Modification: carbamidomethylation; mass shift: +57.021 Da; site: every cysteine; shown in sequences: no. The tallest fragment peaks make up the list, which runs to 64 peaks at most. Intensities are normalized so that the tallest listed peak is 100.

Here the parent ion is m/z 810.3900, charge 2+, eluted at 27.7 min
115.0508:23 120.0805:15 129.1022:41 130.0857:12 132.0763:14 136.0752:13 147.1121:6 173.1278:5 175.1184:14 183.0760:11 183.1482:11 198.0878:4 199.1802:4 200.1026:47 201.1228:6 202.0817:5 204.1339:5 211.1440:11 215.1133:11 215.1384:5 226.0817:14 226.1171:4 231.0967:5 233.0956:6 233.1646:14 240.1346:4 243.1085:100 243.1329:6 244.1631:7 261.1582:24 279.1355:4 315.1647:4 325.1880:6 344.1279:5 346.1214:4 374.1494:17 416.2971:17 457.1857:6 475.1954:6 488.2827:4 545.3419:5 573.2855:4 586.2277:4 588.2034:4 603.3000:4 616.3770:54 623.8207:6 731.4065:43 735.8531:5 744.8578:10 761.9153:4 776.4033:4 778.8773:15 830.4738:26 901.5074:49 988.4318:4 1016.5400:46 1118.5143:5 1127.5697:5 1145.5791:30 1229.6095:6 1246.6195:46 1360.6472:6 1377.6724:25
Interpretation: [+43.0058]-AQMTEDAVDAERLK
Est. probability: 99%
Runners-up: nothing close
Elemental formula: C65H110N20O26S | Monoisotopic mass: 1618.7621 Da | Mass error: +2.1 ppm | Share of listed intensity explained: 68% | Protein match: Complement C3 (C3, P01024) | Residues: 988-1001
Fragment assignments:
- 147.1121: y1
- 416.2971: y3
- 545.3419: y4
- 616.3770: y5
- 731.4065: y6
- 830.4738: y7
- 901.5074: y8
- 1016.5400: y9
- 1145.5791: y10
- 573.2855: y10++
- 1246.6195: y11
- 623.8207: y11++
- 1377.6724: y12
- 115.0508: b1
- 243.1085: b2
- 374.1494: b3
- 475.1954: b4
- 129.1022: y1-H2O
- 130.0857: y1-NH3
- 1127.5697: y10-H2O
- 1229.6095: y11-NH3
- 1360.6472: y12-NH3
- 744.8578: y13-NH3++
- 226.0817: b2-NH3
- 457.1857: b4-H2O
- 586.2277: b5-H2O
- 215.1133: a2
- 231.0967: internal-TE
- 233.0956: internal-MT
- 346.1214: internal-TED

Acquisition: Organism: Homo sapiens. Recorded for this sample: material: lung tissue; clinical group: lung squamous cell carcinoma tumor; method: label-free LC-MS/MS, Q Exactive, basic reversed-phase fractionation; fraction: bRPLC fraction 11. Dissociation method: HCD.